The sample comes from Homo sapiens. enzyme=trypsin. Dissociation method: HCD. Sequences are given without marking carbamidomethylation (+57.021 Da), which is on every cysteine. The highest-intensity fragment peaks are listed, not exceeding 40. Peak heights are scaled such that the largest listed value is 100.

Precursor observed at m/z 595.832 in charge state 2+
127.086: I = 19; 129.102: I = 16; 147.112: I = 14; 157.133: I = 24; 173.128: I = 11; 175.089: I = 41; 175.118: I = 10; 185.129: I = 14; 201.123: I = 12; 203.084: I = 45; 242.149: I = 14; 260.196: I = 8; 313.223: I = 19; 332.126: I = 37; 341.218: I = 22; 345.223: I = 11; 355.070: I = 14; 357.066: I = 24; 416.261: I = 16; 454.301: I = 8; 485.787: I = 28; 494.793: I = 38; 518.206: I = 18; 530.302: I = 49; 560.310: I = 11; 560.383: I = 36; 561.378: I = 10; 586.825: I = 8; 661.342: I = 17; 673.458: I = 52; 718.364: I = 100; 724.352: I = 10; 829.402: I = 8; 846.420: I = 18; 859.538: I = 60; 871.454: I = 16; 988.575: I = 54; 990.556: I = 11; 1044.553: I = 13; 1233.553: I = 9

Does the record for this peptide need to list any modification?
Nope.

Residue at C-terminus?
It is lysine (K).

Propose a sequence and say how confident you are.
AMEWITAKLK (confidence 0.99)

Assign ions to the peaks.
y1-18 = 129.102, y1 = 147.112, a2 = 175.089, b2 = 203.084, y2 = 260.196, AKL internal = 313.223, b3 = 332.126, y8-18(2+) = 485.787, y8(2+) = 494.793, b4 = 518.206, y9(2+) = 560.310, prec-18(2+) = 586.825, y6 = 673.458, y7 = 859.538, y8 = 988.575, b9 = 1044.553

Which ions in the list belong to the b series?
b2, b3, b4 and b9.

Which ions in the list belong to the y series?
y1, y2, y6, y7, y8 and y9.